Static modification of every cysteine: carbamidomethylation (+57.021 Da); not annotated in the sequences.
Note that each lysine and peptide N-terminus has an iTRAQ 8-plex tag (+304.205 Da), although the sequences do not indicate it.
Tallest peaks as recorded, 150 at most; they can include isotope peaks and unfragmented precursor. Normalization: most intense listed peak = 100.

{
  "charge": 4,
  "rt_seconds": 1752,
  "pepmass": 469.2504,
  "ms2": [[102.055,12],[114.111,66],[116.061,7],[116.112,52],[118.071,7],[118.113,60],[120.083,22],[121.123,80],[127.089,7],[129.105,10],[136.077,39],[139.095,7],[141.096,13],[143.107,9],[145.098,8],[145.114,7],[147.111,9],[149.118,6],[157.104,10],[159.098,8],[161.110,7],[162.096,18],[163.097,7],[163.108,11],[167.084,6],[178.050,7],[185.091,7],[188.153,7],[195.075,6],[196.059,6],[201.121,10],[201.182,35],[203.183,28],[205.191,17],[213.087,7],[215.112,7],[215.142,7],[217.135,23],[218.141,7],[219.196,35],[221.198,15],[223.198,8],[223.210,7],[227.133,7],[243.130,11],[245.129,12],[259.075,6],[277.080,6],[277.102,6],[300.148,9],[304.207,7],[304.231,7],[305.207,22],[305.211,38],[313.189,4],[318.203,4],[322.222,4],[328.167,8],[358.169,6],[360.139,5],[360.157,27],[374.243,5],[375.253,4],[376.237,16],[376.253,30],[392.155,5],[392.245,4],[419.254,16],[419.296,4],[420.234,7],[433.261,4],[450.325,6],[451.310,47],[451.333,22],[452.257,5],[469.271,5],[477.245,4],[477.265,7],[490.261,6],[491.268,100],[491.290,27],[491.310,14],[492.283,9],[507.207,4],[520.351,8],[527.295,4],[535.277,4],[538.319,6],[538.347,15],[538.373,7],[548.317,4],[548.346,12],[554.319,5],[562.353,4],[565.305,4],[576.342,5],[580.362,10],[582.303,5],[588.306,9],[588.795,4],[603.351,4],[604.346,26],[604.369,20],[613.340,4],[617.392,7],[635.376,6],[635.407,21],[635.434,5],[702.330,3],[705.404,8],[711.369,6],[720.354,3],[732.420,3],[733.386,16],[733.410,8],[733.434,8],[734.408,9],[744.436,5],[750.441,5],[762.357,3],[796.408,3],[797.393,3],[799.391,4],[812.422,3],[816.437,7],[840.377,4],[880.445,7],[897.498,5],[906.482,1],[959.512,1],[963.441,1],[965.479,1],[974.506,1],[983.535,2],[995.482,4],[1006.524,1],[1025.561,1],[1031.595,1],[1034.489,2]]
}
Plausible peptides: {"ADIEM(ox)PFDPSK": "99%"}
Molecular formula: C69[13C]14H132N18[15N]2O26S
Monoisotopic mass: 1872.9753 Da
Precursor error: -1.5 ppm
Share of listed intensity explained: 31%
Bonds covered: 10 of 10
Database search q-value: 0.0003
Organism: Felis catus
Neutral mass: 1872.972 Da
Explained peaks: 491.268 b2; 114.111 reporter ion; 118.113 reporter ion; 116.112 reporter ion; 451.310 y1; 376.253 b1; 360.157 int. PFD; 635.407 y3; 604.369 b3; 538.347 y2; 102.055 E immonium; 520.351 y2-H2O; 733.410 b4; 617.392 y3-H2O; 880.445 b5; 750.441 y4; 897.498 y5; 318.203 y3^2; 732.420 y4-H2O

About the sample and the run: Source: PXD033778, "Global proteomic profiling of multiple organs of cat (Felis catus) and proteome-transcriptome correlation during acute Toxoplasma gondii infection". The sample derives from Felis catus. Sample conditions: time: 7 days post-infection. The protease here was trypsin. MS used: TripleTOF 5600.